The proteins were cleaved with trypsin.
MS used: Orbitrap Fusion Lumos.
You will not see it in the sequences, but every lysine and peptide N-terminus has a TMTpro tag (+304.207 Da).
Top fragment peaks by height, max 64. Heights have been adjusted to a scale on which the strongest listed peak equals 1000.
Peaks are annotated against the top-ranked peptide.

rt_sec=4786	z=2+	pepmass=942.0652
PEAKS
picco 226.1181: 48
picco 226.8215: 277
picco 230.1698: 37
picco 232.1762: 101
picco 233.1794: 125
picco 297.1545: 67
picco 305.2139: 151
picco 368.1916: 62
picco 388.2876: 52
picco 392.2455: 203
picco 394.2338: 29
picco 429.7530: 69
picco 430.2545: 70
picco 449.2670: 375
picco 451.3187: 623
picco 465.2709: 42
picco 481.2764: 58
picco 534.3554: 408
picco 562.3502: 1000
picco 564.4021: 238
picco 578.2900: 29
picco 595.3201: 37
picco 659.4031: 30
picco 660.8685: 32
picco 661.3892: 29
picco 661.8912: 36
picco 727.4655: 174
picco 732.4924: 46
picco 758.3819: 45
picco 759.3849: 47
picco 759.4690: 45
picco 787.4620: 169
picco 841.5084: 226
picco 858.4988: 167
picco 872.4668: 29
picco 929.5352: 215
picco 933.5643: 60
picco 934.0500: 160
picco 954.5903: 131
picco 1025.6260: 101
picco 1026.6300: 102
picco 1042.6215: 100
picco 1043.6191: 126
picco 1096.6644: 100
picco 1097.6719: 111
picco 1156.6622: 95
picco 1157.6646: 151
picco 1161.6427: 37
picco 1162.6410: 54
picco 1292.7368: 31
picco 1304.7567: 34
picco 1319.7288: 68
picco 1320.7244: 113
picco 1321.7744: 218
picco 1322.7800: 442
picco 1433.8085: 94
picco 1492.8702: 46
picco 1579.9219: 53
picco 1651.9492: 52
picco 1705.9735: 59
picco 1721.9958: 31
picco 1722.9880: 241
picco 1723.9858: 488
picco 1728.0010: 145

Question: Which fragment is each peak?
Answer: 451.3187 y1 +K, 564.4021 y2 +I, 727.4655 y3 +Y, 841.5084 y4 +N, 954.5903 y5 +L, 1025.6260 y6 +A, 1096.6644 y7 +A, 1321.7744 y9 +PQ, 661.3892 y9++, 392.2455 b1 +S, 449.2670 b2 +G, 562.3502 b3 +L, 659.4031 b4 +P, 787.4620 b5 +Q, 858.4988 b6 +A, 929.5352 b7 +A, 1042.6215 b8 +L, 1156.6622 b9 +N, 1319.7288 b10 +Y, 1304.7567 y9-NH3, 534.3554 a3, 759.4690 a5, 226.1181 internal PQ, 297.1545 internal PQA, 368.1916 internal PQAA, 481.2764 internal PQAAL, 595.3201 internal PQAALN, 305.2139 tag ion, 661.8912 y9++ iso1, 1026.6300 y6 iso1, 1043.6191 b8 iso1, 1097.6719 y7 iso1

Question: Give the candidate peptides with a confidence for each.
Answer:
- SGLPQAALNYIK (very high, 99%)